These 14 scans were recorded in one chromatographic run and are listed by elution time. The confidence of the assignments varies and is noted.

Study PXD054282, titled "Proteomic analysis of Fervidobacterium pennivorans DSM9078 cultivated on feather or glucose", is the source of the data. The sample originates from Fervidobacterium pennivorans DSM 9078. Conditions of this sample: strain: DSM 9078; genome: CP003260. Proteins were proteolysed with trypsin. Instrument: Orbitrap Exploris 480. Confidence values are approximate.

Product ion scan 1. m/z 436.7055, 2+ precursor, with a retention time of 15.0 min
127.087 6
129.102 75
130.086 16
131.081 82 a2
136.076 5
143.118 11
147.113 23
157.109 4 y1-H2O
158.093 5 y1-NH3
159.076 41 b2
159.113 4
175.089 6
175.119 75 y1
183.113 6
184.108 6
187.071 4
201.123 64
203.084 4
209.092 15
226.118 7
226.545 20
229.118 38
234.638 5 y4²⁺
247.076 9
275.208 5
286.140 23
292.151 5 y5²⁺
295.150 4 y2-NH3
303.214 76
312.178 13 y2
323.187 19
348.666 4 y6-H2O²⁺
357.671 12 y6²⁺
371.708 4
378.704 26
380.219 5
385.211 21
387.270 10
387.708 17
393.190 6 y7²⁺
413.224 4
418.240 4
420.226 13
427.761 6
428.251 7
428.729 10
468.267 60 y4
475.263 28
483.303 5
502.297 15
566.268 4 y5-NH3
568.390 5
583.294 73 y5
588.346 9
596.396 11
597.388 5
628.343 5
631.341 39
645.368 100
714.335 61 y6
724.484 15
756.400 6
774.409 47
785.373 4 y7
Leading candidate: SAMDGVHR (very high)

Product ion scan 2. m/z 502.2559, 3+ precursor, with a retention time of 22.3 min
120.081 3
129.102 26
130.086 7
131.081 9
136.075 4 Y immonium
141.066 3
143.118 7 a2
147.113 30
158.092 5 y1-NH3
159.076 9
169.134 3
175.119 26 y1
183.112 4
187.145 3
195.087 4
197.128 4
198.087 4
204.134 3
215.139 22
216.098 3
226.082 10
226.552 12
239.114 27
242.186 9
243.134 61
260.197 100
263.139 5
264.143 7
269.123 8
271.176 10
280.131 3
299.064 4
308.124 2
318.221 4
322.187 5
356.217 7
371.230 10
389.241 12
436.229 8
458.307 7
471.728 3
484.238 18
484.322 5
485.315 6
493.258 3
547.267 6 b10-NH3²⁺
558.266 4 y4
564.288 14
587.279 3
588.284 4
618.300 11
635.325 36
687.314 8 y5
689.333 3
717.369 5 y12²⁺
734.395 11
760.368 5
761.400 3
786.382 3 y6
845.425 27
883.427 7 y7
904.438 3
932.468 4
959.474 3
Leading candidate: AVKDHAPVEYYGR (moderate)

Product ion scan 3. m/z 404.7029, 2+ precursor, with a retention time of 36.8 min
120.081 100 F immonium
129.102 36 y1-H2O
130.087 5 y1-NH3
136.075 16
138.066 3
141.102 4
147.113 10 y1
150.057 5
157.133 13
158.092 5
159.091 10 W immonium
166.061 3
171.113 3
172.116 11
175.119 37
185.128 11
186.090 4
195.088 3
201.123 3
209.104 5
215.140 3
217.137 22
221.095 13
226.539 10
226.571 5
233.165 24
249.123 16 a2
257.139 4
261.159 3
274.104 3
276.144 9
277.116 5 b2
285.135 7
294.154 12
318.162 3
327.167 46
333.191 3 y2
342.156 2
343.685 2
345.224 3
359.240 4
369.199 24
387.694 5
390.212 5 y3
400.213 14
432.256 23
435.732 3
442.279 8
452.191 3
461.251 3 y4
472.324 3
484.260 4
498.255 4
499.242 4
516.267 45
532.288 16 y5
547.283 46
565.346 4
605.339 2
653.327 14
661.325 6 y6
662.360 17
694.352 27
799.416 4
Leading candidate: FEAAGWK (high)

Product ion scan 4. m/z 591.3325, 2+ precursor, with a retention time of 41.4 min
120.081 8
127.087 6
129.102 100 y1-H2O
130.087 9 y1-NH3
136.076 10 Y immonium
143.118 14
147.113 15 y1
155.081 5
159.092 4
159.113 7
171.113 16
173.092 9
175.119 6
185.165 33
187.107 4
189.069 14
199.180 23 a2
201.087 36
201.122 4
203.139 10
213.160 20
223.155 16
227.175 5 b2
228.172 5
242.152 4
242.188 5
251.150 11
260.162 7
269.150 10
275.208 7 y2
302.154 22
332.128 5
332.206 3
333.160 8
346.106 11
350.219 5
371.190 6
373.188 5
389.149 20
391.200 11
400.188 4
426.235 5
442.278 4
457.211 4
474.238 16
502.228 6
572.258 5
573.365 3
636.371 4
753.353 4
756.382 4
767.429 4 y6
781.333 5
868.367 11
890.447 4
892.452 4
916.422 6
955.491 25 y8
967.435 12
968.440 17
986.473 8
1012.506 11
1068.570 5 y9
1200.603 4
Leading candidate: IIGMSYEIKK (moderate)

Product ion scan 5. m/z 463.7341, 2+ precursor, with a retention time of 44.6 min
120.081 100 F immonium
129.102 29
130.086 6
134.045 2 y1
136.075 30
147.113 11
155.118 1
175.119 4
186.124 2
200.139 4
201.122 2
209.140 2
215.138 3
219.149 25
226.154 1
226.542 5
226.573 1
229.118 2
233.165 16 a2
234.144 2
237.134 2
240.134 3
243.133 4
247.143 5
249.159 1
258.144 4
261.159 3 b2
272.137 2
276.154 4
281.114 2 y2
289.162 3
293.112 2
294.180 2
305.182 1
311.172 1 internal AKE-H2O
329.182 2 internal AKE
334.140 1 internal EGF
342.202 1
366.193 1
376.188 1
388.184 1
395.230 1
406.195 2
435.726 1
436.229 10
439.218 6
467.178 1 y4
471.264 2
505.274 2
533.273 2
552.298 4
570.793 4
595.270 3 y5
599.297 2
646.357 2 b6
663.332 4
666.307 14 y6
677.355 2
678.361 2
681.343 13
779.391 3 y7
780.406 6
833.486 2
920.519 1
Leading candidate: FLAKEGFD (high)

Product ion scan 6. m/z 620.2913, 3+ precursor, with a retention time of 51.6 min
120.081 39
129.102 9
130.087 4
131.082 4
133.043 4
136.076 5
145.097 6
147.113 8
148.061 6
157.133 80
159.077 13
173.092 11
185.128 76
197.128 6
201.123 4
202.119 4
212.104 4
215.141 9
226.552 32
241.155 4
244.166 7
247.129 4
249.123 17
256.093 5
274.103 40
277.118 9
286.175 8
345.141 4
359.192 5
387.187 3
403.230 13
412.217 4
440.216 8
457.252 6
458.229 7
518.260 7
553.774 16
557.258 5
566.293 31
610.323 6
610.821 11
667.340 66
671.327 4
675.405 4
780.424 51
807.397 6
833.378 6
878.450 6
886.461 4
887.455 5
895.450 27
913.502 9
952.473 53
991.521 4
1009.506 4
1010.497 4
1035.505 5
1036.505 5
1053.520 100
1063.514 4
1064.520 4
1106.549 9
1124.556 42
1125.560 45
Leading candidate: unidentified

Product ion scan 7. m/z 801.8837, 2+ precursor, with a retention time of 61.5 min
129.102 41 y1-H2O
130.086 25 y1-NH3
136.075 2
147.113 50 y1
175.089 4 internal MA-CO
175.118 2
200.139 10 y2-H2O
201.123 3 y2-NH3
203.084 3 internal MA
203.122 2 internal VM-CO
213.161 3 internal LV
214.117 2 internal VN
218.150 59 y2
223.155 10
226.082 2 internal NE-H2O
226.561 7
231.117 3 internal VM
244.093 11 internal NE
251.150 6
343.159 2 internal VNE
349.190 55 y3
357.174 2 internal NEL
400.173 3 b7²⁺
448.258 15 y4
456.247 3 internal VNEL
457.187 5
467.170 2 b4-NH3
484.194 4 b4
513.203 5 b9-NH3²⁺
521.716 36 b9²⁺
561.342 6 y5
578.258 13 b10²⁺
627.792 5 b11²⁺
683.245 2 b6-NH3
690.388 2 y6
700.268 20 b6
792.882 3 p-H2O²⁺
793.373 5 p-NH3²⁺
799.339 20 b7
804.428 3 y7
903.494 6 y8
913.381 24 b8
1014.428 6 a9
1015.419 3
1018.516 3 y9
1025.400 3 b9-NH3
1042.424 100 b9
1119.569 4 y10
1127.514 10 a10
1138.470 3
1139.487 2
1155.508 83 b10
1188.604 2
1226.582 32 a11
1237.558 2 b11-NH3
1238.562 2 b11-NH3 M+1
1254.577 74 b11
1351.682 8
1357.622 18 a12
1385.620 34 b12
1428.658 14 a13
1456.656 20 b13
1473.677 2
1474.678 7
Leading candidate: C[+39.9949]PSRTDVNELVMAK (moderate)

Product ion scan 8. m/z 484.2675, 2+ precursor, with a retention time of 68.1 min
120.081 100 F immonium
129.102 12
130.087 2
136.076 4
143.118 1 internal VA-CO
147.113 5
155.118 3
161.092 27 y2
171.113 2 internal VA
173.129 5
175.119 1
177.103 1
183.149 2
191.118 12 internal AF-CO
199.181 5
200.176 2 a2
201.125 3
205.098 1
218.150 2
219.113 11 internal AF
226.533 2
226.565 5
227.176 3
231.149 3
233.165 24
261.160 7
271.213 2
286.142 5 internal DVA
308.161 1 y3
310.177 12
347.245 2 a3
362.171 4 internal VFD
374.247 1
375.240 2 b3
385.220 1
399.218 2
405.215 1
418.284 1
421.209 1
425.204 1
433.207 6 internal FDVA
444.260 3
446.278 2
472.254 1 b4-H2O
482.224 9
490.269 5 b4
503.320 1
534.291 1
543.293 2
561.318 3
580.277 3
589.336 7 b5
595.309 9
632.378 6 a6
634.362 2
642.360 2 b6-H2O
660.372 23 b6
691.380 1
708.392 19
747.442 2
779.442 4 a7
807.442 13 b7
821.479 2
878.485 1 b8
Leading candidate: KVFDVAFAA (very high)

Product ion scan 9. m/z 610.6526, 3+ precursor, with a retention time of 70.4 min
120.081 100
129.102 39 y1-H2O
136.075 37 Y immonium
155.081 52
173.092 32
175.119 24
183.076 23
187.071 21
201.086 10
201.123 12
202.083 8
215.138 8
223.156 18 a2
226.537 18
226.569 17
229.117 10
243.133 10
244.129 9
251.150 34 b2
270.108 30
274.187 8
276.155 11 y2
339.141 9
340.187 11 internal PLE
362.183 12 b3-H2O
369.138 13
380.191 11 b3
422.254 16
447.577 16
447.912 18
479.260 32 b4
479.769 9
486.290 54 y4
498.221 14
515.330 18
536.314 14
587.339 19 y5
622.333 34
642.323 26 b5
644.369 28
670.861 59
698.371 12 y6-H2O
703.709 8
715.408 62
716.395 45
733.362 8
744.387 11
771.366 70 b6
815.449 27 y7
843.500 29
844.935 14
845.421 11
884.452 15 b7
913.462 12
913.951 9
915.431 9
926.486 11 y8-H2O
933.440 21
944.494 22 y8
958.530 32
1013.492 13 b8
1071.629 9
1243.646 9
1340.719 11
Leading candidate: HIEVYEIEVETPLEK picked at isotope +2 (very high)

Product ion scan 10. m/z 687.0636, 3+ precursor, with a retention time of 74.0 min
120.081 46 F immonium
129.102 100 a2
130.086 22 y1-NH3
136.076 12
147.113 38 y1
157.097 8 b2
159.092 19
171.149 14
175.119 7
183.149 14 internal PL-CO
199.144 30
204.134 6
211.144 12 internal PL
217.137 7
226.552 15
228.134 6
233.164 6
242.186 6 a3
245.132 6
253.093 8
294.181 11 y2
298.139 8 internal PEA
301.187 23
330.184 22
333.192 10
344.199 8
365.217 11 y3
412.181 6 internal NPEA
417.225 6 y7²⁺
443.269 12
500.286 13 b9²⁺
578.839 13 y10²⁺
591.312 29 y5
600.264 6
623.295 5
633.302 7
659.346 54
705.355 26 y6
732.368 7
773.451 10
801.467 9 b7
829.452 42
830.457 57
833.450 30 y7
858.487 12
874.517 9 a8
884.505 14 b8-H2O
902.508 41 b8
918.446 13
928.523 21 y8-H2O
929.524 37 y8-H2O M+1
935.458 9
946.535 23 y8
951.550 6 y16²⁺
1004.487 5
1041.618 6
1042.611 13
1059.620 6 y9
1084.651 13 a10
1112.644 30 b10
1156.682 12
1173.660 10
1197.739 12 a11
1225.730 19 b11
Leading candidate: GVIFRDITPLIKNPEAFK picked at isotope +1 (very high)

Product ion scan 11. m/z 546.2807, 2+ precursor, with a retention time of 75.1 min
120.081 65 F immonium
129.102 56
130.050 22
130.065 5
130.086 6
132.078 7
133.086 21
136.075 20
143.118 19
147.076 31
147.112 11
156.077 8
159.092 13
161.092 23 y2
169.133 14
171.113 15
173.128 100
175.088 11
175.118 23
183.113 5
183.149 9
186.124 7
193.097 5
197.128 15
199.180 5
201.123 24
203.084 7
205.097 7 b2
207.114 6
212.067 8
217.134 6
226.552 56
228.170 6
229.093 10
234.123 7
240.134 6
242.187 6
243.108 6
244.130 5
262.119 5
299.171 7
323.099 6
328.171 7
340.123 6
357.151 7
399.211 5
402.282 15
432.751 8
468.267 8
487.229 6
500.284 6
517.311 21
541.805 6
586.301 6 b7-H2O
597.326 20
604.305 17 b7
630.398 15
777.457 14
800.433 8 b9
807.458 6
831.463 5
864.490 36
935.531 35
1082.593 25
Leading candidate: FGVSAAAPVMAA (moderate)

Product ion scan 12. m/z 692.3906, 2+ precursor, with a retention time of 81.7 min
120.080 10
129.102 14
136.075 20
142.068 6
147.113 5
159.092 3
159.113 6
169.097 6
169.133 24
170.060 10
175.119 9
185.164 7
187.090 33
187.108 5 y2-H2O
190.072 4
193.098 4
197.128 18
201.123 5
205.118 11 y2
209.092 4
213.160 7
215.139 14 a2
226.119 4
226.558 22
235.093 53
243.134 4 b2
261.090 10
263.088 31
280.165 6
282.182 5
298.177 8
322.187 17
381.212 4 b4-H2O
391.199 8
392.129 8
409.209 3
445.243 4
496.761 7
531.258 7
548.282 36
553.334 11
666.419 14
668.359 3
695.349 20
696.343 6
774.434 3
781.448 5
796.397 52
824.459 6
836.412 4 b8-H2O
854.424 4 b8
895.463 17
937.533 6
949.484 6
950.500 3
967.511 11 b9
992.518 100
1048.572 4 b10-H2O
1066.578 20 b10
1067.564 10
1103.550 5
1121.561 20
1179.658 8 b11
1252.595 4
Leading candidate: EIGVDPKDIVLVS (moderate)

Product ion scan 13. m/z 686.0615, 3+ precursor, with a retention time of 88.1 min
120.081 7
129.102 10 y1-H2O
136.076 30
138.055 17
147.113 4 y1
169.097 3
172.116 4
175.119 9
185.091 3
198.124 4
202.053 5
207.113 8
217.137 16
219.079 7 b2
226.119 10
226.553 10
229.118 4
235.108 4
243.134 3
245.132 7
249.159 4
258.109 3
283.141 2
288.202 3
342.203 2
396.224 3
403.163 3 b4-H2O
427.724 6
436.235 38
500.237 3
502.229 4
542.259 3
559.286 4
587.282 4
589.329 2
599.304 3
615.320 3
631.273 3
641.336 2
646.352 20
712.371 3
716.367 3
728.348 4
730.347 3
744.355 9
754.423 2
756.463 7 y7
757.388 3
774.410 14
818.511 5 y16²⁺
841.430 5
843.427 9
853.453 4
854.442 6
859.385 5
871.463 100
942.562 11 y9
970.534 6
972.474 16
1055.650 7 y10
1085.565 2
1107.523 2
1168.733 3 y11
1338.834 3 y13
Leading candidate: AM[+15.9949]TTPSLGLLLSVAPIKAEK (high)

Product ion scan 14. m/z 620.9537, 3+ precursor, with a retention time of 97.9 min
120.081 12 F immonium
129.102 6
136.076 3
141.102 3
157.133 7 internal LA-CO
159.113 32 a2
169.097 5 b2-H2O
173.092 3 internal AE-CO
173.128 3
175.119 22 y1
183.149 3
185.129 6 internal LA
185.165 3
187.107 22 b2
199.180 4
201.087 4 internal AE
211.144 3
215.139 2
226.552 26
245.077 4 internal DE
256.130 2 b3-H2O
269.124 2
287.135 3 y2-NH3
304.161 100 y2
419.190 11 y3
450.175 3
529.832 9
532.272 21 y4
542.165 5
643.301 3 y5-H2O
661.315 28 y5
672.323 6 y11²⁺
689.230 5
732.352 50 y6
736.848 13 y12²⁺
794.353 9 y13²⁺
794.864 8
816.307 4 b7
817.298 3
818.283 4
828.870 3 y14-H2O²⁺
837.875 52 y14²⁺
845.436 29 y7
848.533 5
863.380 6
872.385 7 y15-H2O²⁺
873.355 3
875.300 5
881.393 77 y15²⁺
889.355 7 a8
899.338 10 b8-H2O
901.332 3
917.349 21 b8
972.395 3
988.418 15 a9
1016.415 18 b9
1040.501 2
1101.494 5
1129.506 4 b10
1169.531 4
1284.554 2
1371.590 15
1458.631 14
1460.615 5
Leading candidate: VSSDEFETVLAELDER with a sodium ion in place of a proton (+21.982 Da) (unlocalised) (high)